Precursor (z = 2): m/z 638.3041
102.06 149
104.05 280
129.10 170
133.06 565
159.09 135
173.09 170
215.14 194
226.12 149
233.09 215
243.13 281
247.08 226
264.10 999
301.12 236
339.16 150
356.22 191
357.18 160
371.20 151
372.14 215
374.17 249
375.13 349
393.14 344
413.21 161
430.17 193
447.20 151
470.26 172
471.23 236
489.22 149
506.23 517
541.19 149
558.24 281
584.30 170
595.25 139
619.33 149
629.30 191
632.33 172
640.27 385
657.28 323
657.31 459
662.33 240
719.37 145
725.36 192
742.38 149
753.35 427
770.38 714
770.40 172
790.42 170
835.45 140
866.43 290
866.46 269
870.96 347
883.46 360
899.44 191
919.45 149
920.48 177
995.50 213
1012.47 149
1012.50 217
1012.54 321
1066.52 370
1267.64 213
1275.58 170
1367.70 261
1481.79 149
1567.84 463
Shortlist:
1. WNEQVIIEMN	99%
Elemental formula: C56H86N14O18S
Monoisotopic mass: 1274.5965 Da
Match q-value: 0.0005
Fragment ions: imm(E) (102.06), imm(M) (104.05), y1 (133.06), imm(W) (159.09), y2 (264.10), internal EQV-18 (339.16), internal EQV (357.18), internal IEM (374.17), y3-18 (375.13), y3 (393.14), b3 (430.17), internal EQVI (470.26), y4 (506.23), b4-17 (541.19), b4 (558.24), precursor-18(2+) (629.30), b5-17 (640.27), b5 (657.31), a6 (742.38), b6-17 (753.35), b6 (770.38), b7-17 (866.43), b7 (883.46), b8-17 (995.50), b8 (1012.50)

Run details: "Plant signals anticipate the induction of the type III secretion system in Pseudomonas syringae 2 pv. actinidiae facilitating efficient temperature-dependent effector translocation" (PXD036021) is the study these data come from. Source organism: Pseudomonas syringae. Enzyme: trypsin. Run on TripleTOF 5600.